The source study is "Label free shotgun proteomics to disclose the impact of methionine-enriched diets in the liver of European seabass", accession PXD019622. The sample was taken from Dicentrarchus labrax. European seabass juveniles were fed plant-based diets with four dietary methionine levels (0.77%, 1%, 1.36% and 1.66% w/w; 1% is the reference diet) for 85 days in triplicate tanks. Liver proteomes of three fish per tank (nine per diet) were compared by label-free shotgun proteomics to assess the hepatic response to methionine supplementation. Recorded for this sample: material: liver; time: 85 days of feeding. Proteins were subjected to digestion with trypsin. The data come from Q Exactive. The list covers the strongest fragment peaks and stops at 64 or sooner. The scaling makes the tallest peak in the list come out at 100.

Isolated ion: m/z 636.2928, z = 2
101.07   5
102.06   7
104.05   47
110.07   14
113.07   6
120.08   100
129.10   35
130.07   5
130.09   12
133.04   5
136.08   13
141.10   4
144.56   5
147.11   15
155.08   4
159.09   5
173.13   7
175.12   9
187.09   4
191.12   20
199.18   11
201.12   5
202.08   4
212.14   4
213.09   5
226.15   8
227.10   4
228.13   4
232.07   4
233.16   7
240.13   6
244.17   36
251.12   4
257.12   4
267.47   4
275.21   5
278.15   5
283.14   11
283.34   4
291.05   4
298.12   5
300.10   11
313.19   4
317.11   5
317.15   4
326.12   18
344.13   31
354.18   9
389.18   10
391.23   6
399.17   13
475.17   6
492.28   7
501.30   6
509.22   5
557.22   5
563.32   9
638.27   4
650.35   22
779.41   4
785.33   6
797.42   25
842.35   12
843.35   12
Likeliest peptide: (pyro)-QTMMFSATFPK [high]
Mods: cyclisation to pyroglutamate on the N-terminus; Theoretical neutral mass: 1270.5726 Da; Matched intensity: 56%; Bonds covered: 9 of 10; Observed mass: 1270.571 Da; Residues the ladder does not order: Q1-T2
Ion assignments: 147.11 y1, 244.17 y2, 391.23 y3, 492.28 y4, 563.32 y5, 650.35 y6, 797.42 y7, 213.09 b2, 344.13 b3, 475.17 b4, 129.10 y1-H2O, 130.09 y1-NH3, 226.15 y2-H2O, 779.41 y7-H2O, 326.12 b3-H2O, 101.07 immonium Q, 104.05 immonium M, 120.08 immonium F